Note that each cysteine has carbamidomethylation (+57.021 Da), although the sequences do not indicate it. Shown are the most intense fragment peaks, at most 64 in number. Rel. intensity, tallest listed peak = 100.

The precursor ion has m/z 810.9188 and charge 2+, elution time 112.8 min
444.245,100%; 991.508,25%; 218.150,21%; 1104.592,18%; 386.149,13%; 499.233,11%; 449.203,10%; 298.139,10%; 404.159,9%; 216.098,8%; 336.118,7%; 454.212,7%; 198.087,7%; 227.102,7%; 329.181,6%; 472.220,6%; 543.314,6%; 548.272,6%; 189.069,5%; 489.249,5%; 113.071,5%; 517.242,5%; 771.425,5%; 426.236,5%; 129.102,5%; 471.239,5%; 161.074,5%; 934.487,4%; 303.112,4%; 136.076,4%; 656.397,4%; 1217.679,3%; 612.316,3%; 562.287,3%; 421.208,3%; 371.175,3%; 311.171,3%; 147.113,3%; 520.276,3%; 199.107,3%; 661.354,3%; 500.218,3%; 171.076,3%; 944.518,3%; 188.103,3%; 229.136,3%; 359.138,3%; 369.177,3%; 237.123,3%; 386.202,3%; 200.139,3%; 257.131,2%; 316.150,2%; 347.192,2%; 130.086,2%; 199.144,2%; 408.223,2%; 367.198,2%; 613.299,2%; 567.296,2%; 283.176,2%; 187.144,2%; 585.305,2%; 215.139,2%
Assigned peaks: 147.113 (y1 +K), 218.150 (y2 +A), 347.192 (y3 +E), 444.245 (y4 +P), 543.314 (y5 +V), 656.397 (y6 +L), 771.425 (y7 +D), 934.487 (y8 +Y), 991.508 (y9 +G), 1104.592 (y10 +I), 1217.679 (y11 +L), 189.069 (b2 +GM), 303.112 (b3 +N), 404.159 (b4 +T), 517.242 (b5 +L), 129.102 (y1-H2O), 130.086 (y1-NH3), 200.139 (y2-H2O), 329.181 (y3-H2O), 426.236 (y4-H2O), 386.149 (b4-H2O), 499.233 (b5-H2O), 500.218 (b5-NH3), 612.316 (b6-H2O), 613.299 (b6-NH3), 161.074 (a2), 489.249 (a5), 187.144 (internal TL-CO), 188.103 (internal NT-CO), 198.087 (internal NT-H2O), 199.107 (internal PE-CO), 215.139 (internal TL), 216.098 (internal NT), 227.102 (internal PE), 298.139 (internal PEA), 336.118 (internal GYD), 449.203 (internal IGYD), 136.076 (imm Y)
Peptide candidates: {"GMNTLIGYDLVPEAK": "99%"}
Molecular formula: C72H117N17O23S
Precursor error: +0.1 ppm
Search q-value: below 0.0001
Protein: Cytochrome c oxidase subunit 5A, mitochondrial (LOC127352107, A0A8C4NX19)
Species: Dicentrarchus labrax
Residues the ladder does not order: G1-M2

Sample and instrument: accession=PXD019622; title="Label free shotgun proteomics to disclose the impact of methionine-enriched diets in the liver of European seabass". organism=Dicentrarchus labrax. The sample: material: liver; time: 85 days of feeding. Digestion: trypsin. Acquisition was done on Q Exactive.